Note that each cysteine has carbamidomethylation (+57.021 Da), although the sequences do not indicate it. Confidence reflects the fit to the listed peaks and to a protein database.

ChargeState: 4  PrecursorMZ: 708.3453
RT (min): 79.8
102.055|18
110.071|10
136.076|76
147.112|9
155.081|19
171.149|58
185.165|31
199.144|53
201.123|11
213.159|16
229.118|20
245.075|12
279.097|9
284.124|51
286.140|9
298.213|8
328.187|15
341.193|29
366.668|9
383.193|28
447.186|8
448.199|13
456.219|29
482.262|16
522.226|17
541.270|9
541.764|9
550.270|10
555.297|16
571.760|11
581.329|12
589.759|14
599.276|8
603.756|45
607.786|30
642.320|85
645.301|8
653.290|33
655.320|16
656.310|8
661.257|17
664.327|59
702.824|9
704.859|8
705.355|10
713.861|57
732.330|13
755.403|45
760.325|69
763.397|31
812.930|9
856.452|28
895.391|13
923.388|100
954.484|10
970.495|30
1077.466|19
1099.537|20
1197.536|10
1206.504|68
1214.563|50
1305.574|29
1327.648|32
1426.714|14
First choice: YDSTHGVYPGEVVVLDENTLSVDGHK 99%
Calculated monoisotopic mass: 2829.3457 Da
Backbone bonds with an ion: 18 of 25
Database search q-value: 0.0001
Source protein: Glyceraldehyde-3-phosphate dehydrogenase (AXG93_4666s1030, A0A176W3A2)
Residues: 140-165
Protein's organism: Marchantia polymorpha
Interpreted peaks:
* 923.39 = b8+
* 642.32 = y6+
* 136.08 = immonium Y
* 760.33 = b7+
* 1206.50 = b11+
* 664.33 = y12++
* 171.15 = int VV-CO
* 713.86 = y13++
* 199.14 = int VV
* 284.12 = int PGE
* 1214.56 = y11+
* 603.76 = b11++
* 755.40 = y7+
* 653.29 = b12++
* 1327.65 = y12+
* 185.17 = int VL-CO
* 763.40 = y14++
* 607.79 = y11++
* 970.50 = y9+
* 1305.57 = b12+
* 341.19 = y3+
* 456.22 = y4+
* 383.19 = int PGEV
* 856.45 = y8+
* 1099.54 = y10+
* 229.12 = int EV
* 155.08 = int PG
* 1077.47 = b10+
* 102.06 = immonium E
* 661.26 = b6+
* 655.32 = y12-H2O++
* 482.26 = int PGEVV
* 213.16 = int VL
* 328.19 = int EVV
* 1426.71 = y13+
* 895.39 = a8+
* 732.33 = a7+
* 581.33 = int PGEVVV
* 245.08 = int DE
* 201.12 = int LS
* 954.48 = y18++
* 550.27 = y10++
* 110.07 = immonium H
* 705.36 = y13-NH3++
* 1197.54 = y11-NH3+
* 812.93 = y15++
* 279.10 = b2+
* 286.14 = int GEV
* 702.82 = b13++
* 541.27 = y10-H2O++
* 147.11 = y1+
* 599.28 = y11-NH3++
* 704.86 = y13-H2O++
* 298.21 = int VVV
* 447.19 = int YPGE

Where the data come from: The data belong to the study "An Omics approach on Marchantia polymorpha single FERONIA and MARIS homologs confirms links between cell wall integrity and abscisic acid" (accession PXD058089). Derived from Marchantia polymorpha. Sample conditions: run type: fraction series; material: thallus with rhizoids; pooled conditions: Tak-1, Tak-2, Mpfer-1, Mpmri-1; extract: strong cation exchange fractionation; fraction: SCX fraction 7. The proteins were cleaved with trypsin. The instrument in this experiment was Q Exactive Plus; ions were fragmented by HCD.